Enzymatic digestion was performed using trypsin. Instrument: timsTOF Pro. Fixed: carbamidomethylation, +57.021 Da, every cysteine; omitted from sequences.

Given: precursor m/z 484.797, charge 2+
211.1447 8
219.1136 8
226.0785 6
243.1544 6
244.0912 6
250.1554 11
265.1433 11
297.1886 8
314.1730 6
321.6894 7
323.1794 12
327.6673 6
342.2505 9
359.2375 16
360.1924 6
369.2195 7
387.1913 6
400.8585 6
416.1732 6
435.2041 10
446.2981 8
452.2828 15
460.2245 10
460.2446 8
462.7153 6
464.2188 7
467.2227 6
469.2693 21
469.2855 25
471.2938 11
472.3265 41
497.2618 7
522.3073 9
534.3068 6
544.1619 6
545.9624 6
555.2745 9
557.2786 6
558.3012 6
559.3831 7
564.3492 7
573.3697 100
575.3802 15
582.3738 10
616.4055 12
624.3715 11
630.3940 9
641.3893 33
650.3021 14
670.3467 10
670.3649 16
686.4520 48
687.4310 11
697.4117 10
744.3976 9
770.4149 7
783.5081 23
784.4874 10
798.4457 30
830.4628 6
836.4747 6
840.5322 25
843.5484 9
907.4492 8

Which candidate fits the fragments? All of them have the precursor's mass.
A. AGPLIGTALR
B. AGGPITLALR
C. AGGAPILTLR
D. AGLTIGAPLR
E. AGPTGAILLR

B, which is AGGPITLALR.

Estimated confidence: 0.99
Peak identities:
m/z 359.2375: y3
m/z 472.3265: y4
m/z 573.3697: y5
m/z 686.4520: y6
m/z 783.5081: y7
m/z 840.5322: y8